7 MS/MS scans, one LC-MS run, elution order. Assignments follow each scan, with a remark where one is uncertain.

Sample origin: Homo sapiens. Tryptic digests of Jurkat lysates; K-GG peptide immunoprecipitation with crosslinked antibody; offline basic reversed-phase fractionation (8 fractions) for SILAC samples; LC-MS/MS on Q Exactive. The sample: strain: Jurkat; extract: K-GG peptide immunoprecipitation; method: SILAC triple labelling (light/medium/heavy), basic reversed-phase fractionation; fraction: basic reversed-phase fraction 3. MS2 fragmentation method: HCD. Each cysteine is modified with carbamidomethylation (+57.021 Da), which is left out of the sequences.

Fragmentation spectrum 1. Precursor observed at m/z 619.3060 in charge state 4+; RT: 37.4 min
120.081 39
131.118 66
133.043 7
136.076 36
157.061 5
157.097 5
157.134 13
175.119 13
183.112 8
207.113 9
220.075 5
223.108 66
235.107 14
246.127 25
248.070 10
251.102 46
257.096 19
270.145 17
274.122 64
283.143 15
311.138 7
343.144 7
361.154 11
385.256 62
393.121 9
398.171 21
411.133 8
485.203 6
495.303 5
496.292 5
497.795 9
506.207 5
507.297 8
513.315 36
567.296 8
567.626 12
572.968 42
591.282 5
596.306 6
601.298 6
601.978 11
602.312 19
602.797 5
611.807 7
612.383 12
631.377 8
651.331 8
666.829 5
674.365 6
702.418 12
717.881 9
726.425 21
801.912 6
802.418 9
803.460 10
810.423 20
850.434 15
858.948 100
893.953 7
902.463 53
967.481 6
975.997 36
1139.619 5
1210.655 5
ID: LCSYFSPGQSHAN(+0.98)GKNVQPLRI 60%; else LCSYFSPGQSHANGKN(+0.98)VQPLRI 15%; else LCSYFSPGQSHANGKNVQ(+0.98)PLRI 10%
Localization is not certain.
Taxon: Homo sapiens
Interpreted peaks under the best match:
* 858.95 = y16++
* 274.12 = b2+
* 902.46 = y17++
* 572.97 = y16+++
* 120.08 = immonium F
* 976.00 = y18++
* 136.08 = immonium Y
* 246.13 = a2+
* 810.42 = y15++
* 602.31 = y17+++ isotope
* 850.43 = y16-NH3++
* 601.98 = y17+++
* 717.88 = y13++
* 802.42 = y15-NH3++ isotope
* 893.95 = y17-NH3++
* 801.91 = y15-NH3++
* 967.48 = y18-NH3++
* 674.37 = y12++

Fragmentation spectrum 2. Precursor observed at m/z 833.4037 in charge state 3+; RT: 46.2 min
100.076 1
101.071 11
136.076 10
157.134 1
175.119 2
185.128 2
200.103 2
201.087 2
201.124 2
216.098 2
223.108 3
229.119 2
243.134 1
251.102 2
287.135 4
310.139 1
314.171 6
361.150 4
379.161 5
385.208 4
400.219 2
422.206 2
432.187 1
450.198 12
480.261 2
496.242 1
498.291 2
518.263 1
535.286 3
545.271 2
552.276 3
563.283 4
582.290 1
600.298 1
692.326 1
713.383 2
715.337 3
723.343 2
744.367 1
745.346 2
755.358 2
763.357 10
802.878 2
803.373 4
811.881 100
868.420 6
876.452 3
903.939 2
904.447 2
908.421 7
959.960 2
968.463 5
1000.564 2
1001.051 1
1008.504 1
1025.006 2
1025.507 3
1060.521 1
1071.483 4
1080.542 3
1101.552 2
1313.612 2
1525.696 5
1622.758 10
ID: YSQAIEALPPDKYGQN(+0.98)ESFARI 50%; else YSQAIEALPPDKYGQ(+0.98)NESFARI 40%
Localization is not certain.
Taxon: Homo sapiens
Interpreted peaks under the best match:
* 811.88 = y14++
* 450.20 = b4+
* 101.07 = immonium Q
* 1622.76 = y14+
* 763.36 = b7+
* 136.08 = immonium Y
* 314.17 = AIE internal
* 868.42 = y15++
* 968.46 = y17++
* 379.16 = b3+
* 1525.70 = y13+
* 361.15 = b3-H2O+
* 287.14 = SQA internal
* 385.21 = AIEA internal
* 803.37 = y14-NH3++
* 563.28 = b5+
* 1025.51 = y18++ isotope
* 876.45 = b8+
* 223.11 = a2+
* 535.29 = a5+
* 904.45 = y16++ isotope
* 1025.01 = y18++
* 201.09 = EA internal
* 251.10 = b2+
* 185.13 = AI internal
* 802.88 = y14-H2O++
* 745.35 = b7-H2O+
* 903.94 = y16++
* 216.10 = SQ internal
* 545.27 = b5-H2O+
* 959.96 = y17-NH3++
* 200.10 = QA internal
* 1313.61 = y11+
* 692.33 = b6+
* 1060.52 = y19++
* 310.14 = PPD internal
* 432.19 = b4-H2O+
* 157.13 = AI-CO internal

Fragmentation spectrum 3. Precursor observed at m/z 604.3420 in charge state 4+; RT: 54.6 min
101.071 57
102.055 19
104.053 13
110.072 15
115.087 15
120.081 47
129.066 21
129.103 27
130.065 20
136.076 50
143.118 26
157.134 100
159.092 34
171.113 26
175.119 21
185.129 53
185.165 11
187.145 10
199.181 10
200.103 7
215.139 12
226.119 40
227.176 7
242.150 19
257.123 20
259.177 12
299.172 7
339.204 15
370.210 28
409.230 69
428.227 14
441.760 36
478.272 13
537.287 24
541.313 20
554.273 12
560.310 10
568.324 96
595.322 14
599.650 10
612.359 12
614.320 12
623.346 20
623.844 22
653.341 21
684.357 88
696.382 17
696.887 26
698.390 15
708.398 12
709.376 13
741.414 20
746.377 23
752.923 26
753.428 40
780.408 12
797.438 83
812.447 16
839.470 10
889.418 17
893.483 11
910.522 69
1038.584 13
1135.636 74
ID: (+43.01)-AALGQKQGILGAQPQLIFQPHR 99%
Backbone bonds with an ion: 11 of 21
Taxon: Homo sapiens
Interpreted peaks:
* 157.13 = AL-CO internal
* 568.32 = y9++
* 684.36 = y5+
* 797.44 = b8+
* 1135.64 = y9+
* 910.52 = b9+
* 409.23 = y3+
* 101.07 = immonium Q
* 185.13 = AL internal
* 120.08 = immonium F
* 226.12 = QP internal
* 753.43 = b15++ isotope
* 370.21 = ALGQ internal
* 171.11 = LG internal
* 143.12 = LG-CO internal
* 752.92 = b15++
* 696.89 = y12++ isotope
* 537.29 = y4+
* 623.84 = y10-NH3++
* 129.07 = GA internal
* 175.12 = y1+
* 257.12 = GAQ internal
* 242.15 = QL internal
* 696.38 = y12++
* 339.20 = PQL internal
* 110.07 = immonium H
* 595.32 = b6-NH3+
* 1038.58 = y8+
* 780.41 = b8-NH3+
* 893.48 = b9-NH3+
* 199.18 = IL-CO internal
* 227.18 = IL internal
* 299.17 = b3+
* 200.10 = AQ internal

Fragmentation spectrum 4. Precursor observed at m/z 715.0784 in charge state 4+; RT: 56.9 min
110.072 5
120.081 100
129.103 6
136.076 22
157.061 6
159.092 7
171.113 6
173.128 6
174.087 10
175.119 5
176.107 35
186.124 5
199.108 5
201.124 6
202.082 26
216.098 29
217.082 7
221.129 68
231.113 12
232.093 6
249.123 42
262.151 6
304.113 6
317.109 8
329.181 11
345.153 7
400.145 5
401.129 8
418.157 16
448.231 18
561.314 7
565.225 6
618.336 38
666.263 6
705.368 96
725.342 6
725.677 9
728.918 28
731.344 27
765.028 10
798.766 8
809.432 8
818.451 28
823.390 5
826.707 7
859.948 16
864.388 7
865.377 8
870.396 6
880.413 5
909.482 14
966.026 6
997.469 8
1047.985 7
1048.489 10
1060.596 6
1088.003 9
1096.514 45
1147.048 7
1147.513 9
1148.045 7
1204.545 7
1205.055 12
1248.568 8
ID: FTNSDTPTSFN(+0.98)HMDSDKLSGLWSRI 90%
Backbone bonds with an ion: 9 of 24
Taxon: Homo sapiens
Interpreted peaks:
* 120.08 = immonium F
* 221.13 = a2+
* 1096.51 = y19++
* 249.12 = b2+
* 216.10 = TN internal
* 818.45 = y7+
* 731.34 = y19+++
* 202.08 = NS internal
* 418.16 = TNSD internal
* 1205.06 = y21++ isotope
* 231.11 = b2-H2O+
* 329.18 = y5-NH3++
* 1048.49 = y18++ isotope
* 765.03 = y20+++
* 174.09 = NS-CO internal
* 1088.00 = y19-NH3++
* 997.47 = y17++
* 317.11 = NSD internal
* 345.15 = b3-H2O+
* 864.39 = b8+
* 1147.05 = y20++
* 1047.99 = y18++
* 561.31 = y4+
* 159.09 = immonium W
* 1204.55 = y21++
* 217.08 = DT internal
* 870.40 = y23+++
* 171.11 = GL internal
* 173.13 = LS-CO internal
* 304.11 = SDT internal
* 565.23 = b5+
* 666.26 = b6+
* 201.12 = LS internal
* 880.41 = y15++
* 199.11 = TP internal
* 110.07 = immonium H

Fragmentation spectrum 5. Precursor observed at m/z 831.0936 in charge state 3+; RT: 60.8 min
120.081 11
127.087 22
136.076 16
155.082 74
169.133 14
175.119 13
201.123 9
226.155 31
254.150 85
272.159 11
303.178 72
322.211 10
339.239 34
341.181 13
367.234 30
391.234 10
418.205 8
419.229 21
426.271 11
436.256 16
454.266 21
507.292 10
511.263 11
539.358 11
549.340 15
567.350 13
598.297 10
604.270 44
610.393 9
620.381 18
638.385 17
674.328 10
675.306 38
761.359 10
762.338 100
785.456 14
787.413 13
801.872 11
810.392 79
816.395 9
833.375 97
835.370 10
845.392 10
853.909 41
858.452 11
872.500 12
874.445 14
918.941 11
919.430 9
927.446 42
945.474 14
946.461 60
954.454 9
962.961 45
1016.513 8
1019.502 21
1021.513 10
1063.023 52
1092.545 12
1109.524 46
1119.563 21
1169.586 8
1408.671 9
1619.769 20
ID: GPVLSLAFSPN(+0.98)GKYLASAGEDQRL 90%
Backbone bonds with an ion: 9 of 23
Taxon: Homo sapiens
Interpreted peaks:
* 254.15 = b3+
* 810.39 = y15++
* 155.08 = b2+
* 946.46 = y9+
* 1063.02 = y20++
* 962.96 = y18++
* 927.45 = y17++
* 853.91 = y16++
* 339.24 = a4+
* 226.16 = a3+
* 367.23 = b4+
* 127.09 = a2+
* 1019.50 = y19++
* 1119.56 = y21++
* 454.27 = b5+
* 419.23 = SLAF internal
* 620.38 = b7-H2O+
* 638.39 = b7+
* 436.26 = b5-H2O+
* 136.08 = immonium Y
* 549.34 = b6-H2O+
* 785.46 = b8+
* 567.35 = b6+
* 872.50 = b9+
* 426.27 = a5+
* 918.94 = y17-NH3++
* 272.16 = SLA internal
* 120.08 = immonium F
* 539.36 = a6+
* 845.39 = y16-NH3++
* 201.12 = LS internal
* 954.45 = y18-NH3++
* 610.39 = a7+

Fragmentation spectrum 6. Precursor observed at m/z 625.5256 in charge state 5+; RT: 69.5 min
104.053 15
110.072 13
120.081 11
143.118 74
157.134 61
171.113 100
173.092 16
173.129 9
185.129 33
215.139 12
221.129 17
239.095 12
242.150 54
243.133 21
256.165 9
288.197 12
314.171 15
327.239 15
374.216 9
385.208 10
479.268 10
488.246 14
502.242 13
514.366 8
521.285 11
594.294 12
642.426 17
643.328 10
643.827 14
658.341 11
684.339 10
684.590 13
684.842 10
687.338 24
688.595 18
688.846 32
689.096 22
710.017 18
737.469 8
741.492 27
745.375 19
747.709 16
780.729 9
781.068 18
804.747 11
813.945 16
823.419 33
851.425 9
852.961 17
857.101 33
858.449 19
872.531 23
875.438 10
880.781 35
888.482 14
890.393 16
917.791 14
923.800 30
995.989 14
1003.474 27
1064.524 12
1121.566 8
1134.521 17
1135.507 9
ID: VAAIEATGAVIHFGN(+0.98)GKSVDDVLSHFAQRL 90%
Backbone bonds with an ion: 12 of 29
Taxon: Homo sapiens
Interpreted peaks:
* 171.11 = b2+
* 143.12 = a2+
* 242.15 = b3+
* 880.78 = y25+++
* 857.10 = y24+++
* 823.42 = y23+++
* 923.80 = y26+++
* 858.45 = y7+
* 710.02 = y19+++
* 781.07 = y21+++ isotope
* 747.71 = y20+++
* 314.17 = AIE internal
* 995.99 = y18++
* 110.07 = immonium H
* 1064.52 = y19++
* 288.20 = y2+
* 120.08 = immonium F
* 256.17 = AAI internal
* 780.73 = y21+++

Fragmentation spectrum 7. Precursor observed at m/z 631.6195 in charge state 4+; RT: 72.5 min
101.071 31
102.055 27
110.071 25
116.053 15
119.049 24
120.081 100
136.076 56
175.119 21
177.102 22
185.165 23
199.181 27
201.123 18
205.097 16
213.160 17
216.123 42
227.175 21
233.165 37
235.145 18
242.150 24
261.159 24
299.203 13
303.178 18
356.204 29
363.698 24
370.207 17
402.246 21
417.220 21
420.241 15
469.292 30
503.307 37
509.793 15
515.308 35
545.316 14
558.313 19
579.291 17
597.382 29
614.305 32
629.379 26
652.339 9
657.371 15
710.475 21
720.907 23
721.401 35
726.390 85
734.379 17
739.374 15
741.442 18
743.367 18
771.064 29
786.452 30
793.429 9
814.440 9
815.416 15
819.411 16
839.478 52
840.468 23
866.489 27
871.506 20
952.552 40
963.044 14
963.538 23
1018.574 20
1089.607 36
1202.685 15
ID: RAQLQELLLQQIAFKNLVQRN 99%
Backbone bonds with an ion: 11 of 20
Taxon: Homo sapiens
Interpreted peaks:
* 120.08 = immonium F
* 726.39 = b6+
* 839.48 = b7+
* 952.55 = b8+
* 1089.61 = y9+
* 721.40 = y12-NH3++
* 101.07 = immonium Q
* 469.29 = b4+
* 786.45 = y13++
* 356.20 = b3+
* 102.06 = immonium E
* 629.38 = y5+
* 363.70 = b6++
* 417.22 = y3+
* 871.51 = y7+
* 1018.57 = y8+
* 235.15 = b4++
* 370.21 = QLQ internal
* 420.24 = b7++
* 1202.69 = y10+
* 509.79 = y8++
* 657.37 = y11-NH3++
* 545.32 = y9++